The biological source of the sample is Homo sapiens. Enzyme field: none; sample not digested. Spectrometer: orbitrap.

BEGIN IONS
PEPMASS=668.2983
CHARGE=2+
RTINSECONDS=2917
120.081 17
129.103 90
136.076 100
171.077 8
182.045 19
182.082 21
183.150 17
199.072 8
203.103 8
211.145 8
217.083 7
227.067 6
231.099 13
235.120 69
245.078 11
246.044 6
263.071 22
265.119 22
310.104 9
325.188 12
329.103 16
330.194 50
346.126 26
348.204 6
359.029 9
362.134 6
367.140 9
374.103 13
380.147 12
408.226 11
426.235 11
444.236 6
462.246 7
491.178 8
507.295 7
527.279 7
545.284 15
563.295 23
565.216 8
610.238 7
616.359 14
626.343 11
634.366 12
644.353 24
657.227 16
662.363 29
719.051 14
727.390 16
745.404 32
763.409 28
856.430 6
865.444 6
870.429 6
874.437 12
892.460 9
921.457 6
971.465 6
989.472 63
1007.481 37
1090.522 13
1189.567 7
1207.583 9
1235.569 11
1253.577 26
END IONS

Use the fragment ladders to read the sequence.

Converting the precursor at m/z 668.2983 (2+) to neutral mass gives 1334.582 Da.

b series | from N-terminus | start H+ (1.007):
b2 235.120: +234.113 = tentatively A + Y, or F + S, or H + P, order unknown
b3 348.204: +113.084 = L/I
b4 462.246: +114.042 = N
b5 563.295: +101.049 = T
b6 662.363: +99.068 = V
b7 763.409: +101.046 = T
b8 892.460: +129.051 = E
b9 1007.481: +115.021 = D
From the final b ion to the full peptide (MH+, water subtracted): 310.10 = tentatively M(+15.99) + Y, order unknown

Result: [234.113 Da]LNTVTED[310.10 Da], incomplete where a mass is shown. Any L could be I.

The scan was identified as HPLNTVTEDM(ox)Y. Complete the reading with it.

234.113 = HP (calculated 234.112)
310.10 = M(ox)Y (calculated 310.099)
The peptide's calculated mass is 1334.581 Da.

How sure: almost certain, 99%
Peak identities:
* 136.076 = immonium Y
* 182.082 = y1
* 183.150 = internal-PL-CO
* 203.103 = internal-TE-CO
* 211.145 = internal-PL
* 217.083 = internal-ED-CO
* 227.067 = internal-ED-H2O
* 231.099 = internal-TE
* 235.120 = b2
* 245.078 = internal-ED
* 263.071 = internal-DM(ox)
* 265.119 = y2-CH4SO
* 325.188 = internal-PLN
* 330.194 = b3-H2O
* 346.126 = internal-TED
* 348.204 = b3
* 380.147 = y3-CH4SO
* 426.235 = internal-PLNT
* 444.236 = b4-H2O
* 462.246 = b4
* 545.284 = b5-H2O
* 563.295 = b5
* 610.238 = y5-CH4SO
* 634.366 = a6
* 644.353 = b6-H2O
* 662.363 = b6
* 745.404 = b7-H2O
* 763.409 = b7
* 874.437 = b8-H2O
* 892.460 = b8
* 989.472 = b9-H2O
* 1007.481 = b9
* 1090.522 = b10-CH4SO